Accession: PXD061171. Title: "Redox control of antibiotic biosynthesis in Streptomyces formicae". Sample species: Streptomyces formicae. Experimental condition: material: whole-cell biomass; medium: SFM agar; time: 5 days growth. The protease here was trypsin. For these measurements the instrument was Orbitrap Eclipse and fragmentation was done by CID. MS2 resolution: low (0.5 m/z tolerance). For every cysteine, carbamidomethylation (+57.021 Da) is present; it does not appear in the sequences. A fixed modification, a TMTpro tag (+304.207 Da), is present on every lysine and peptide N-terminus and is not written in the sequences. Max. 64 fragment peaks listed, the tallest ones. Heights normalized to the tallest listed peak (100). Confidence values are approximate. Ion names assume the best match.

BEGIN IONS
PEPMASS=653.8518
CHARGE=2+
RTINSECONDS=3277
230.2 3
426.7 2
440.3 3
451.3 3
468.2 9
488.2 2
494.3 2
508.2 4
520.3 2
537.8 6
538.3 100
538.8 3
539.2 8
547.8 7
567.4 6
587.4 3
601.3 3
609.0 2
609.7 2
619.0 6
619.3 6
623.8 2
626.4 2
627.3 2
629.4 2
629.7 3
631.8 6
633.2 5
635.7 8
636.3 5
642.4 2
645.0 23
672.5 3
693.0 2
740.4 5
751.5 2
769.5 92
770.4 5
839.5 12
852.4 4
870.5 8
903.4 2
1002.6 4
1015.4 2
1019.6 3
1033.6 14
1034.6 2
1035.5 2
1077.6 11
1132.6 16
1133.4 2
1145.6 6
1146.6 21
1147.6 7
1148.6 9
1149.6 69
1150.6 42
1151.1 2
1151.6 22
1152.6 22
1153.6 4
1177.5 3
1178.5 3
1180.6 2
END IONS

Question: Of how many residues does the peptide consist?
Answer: 8 amino acid residues.

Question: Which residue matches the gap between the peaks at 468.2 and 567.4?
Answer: The interval measures 99.2 and matches valine (V), residue mass 99.1.

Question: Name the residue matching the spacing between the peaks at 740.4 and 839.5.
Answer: The spacing comes out at 99.1. That corresponds to valine (V), residue mass 99.1.

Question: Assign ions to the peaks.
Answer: y4 at 538.3; y6 at 740.4; y7 at 839.5; b1 at 468.2; b2 at 567.4; b4 at 769.5; b5 at 870.5; b6 at 1033.6; b7 at 1132.6; y4-H2O at 520.3; b5-H2O at 852.4; b6-H2O at 1015.4; a1 at 440.3; a3 at 626.4; prec-H2O++ at 645.0; b4 iso1 at 770.4; b6 iso1 at 1034.6

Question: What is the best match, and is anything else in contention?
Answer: YVSDTYVR, confident